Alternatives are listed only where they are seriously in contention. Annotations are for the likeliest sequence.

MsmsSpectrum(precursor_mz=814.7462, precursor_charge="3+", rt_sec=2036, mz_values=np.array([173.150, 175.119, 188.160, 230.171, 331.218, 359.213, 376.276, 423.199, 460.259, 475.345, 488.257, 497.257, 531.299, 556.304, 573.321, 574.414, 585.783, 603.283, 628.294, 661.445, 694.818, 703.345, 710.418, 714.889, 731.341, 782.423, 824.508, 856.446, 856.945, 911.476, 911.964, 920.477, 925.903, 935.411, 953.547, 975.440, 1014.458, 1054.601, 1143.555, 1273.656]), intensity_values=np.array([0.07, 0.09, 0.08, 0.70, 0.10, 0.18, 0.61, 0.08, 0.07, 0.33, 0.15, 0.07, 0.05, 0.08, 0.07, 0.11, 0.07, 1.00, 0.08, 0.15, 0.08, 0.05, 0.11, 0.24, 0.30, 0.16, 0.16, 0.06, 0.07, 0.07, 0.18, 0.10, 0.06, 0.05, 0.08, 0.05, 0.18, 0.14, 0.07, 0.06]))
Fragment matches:
ion	m/z
y1 +K[TMT6plex]	376.276
y2 +V	475.345
y3 +V	574.414
y4 +S	661.445
y5 +Y	824.508
y6 +E	953.547
y7 +T	1054.601
y9^2 +RW[Dioxidation]	714.889
y12^2 +PAD	856.446
y13^2 +Q	920.477
b1 +[TMT6plex]-E	359.213
b2 +E	488.257
b3 +D	603.283
b4 +Q	731.341
b7 +PAD	1014.458
b8^2 +R	585.783
b9^2 +W[Dioxidation]	694.818
y13-H2O^2	911.476
y13-NH3^2	911.964
b13-H2O^2	925.903
b14-H2O^2	975.440
a1	331.218
a2	460.259
a4	703.345
cleaved tag	230.171
y12^2 isotope	856.945
Candidate: [TMT6plex]-EEDQPADRW[Dioxidation]TEYSVVK[TMT6plex], probability 90%
Formula: C101[13C]8H166N24[15N]2O37 | Error: +2.1 ppm | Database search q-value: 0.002 | Taxon: Mus musculus | Order not shown by the fragments: P5-D7

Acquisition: The sample was obtained from Mus musculus. Conditions of this sample: strain: C57BL/6 background; material: tibialis anterior muscle; health: mixed: healthy and Duchenne muscular dystrophy models; multiplexed genotypes: wild type, mdx, mdx52 (3 mice each); fraction: IEF fraction 25. Protease for the digest: trypsin. Mass spectrometer Q Exactive, fragmentation HCD.